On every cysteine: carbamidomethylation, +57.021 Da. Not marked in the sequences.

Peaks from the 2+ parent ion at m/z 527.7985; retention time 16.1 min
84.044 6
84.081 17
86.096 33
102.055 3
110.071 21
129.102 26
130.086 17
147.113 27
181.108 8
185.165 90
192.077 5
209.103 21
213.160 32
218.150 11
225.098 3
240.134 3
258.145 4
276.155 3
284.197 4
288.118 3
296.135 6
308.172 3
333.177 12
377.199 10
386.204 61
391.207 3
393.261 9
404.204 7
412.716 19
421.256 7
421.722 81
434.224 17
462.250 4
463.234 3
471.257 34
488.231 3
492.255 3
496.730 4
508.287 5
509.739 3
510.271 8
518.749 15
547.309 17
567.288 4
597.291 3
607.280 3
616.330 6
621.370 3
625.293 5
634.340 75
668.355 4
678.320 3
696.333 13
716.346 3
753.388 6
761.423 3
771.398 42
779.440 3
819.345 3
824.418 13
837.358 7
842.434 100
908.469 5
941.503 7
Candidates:
  LVAHSLTGEK [near certain, 99%]
Modified residues: none; Theoretical neutral mass: 1053.5819 Da; Mass error: +0.6 ppm; Matched intensity: 88%; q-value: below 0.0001; Measured neutral mass: 1053.582 Da; Order not shown by the fragments: none
Fragment matches:
ion	m/z
immonium E-H2O	84.04
immonium K-NH3	84.08
immonium L/I	86.10
immonium E	102.06
immonium H	110.07
y1-H2O	129.10
y1-NH3	130.09
y1	147.11
internal-AH-CO	181.11
a2	185.17
internal-AH	209.10
b2	213.16
internal-HS	225.10
y2-H2O	258.15
y2	276.16
b3	284.20
internal-TGE	288.12
internal-AHS	296.14
internal-VAH	308.17
y3	333.18
y7-H2O²⁺	377.20
y7²⁺	386.20
a4	393.26
y8-H2O²⁺	412.72
b4	421.26
y8²⁺	421.72
y4	434.22
y9-H2O²⁺	462.25
y9²⁺	471.26
b5	508.29
y5	547.31
y6-H2O	616.33
b6	621.37
y6	634.34
y7-H2O	753.39
b8-H2O	761.42
y7	771.40
b8	779.44
y8-H2O	824.42
y8	842.43
y9	941.50

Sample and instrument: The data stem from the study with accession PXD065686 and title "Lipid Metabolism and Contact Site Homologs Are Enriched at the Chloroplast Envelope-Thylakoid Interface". Origin (species): Lathyrus oleraceus. The proteins underwent trypsin digestion. The instrument was Orbitrap Eclipse.